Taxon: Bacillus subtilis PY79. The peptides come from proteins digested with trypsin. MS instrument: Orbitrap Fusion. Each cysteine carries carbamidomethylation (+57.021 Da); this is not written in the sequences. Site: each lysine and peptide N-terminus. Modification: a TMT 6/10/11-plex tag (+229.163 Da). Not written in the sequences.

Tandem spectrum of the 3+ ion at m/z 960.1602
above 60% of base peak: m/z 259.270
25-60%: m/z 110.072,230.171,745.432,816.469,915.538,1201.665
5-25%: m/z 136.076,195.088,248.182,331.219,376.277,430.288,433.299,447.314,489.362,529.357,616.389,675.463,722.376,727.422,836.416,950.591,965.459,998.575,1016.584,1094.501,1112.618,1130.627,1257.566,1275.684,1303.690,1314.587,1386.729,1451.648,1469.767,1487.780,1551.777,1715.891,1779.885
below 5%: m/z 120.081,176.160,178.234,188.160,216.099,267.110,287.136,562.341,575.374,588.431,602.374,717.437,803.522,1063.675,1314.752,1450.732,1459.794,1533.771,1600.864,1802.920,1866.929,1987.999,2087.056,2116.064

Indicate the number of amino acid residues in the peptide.
22 residues.

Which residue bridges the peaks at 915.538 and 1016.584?
The gap is 101.046, which matches threonine (T), residue mass 101.048.

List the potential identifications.
TVVSEAVTNAIIHGYEENCEGK
Probability: 0.99
Competing matches: nothing close

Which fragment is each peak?
110.072 imm(H); 136.076 imm(Y); 195.088 int(HG); 216.099 int(TN); 230.171 intact tag; 287.136 int(TNA); 331.219 b(1); 376.277 y(1); 430.288 b(2); 433.299 y(2); 529.357 b(3); 562.341 y(3); 616.389 b(4); 717.437 a(5); 722.376 y(4); 727.422 b(5)-H2O; 745.432 b(5); 816.469 b(6); 836.416 y(5); 915.538 b(7); 965.459 y(6); 998.575 b(8)-H2O; 1016.584 b(8); 1094.501 y(7); 1112.618 b(9)-H2O; 1130.627 b(9); 1201.665 b(10); 1257.566 y(8); 1314.587 y(9); 1314.752 b(11); 1451.648 y(10)